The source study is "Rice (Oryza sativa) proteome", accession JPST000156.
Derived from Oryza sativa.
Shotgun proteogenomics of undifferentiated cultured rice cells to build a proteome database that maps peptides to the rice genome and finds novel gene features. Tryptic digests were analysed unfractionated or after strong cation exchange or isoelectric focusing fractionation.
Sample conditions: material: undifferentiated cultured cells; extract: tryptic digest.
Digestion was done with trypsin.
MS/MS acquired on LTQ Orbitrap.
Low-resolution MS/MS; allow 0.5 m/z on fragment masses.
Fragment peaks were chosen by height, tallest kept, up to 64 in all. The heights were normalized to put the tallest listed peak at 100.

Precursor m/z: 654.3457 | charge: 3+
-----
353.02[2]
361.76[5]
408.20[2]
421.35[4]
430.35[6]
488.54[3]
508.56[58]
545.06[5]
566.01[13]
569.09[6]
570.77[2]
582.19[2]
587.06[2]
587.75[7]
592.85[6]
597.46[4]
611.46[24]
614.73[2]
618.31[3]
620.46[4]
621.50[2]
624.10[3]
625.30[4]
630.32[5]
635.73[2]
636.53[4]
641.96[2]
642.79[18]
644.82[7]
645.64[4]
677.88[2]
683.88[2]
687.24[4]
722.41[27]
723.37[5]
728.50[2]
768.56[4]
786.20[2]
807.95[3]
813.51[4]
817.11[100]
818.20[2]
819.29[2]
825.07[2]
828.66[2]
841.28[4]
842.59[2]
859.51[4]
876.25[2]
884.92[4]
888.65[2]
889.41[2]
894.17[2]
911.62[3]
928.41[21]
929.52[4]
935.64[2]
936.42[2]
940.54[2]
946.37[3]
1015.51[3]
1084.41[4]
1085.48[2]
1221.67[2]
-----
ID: EAKPYIEDGVHPHSLIR
P(correct): 99%
PTMs: none; Elemental formula: C88H137N25O26; Monoisotopic mass: 1960.0167 Da; Mass error: -0.7 ppm; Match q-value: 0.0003; Residues the ladder does not order: E1-K3, Y5-I6, G9-V10, H13-R17
What each peak is: {"625.30": "y5", "722.41": "y6", "859.51": "y7", "1015.51": "y9", "508.56": "y9++", "566.01": "y10++", "630.32": "y11++", "768.56": "y13++", "817.11": "y14++", "946.37": "b8", "620.46": "b11++", "928.41": "b8-H2O", "611.46": "b11-H2O++ or y16+++", "723.37": "y6 isotope", "929.52": "b8-H2O isotope"}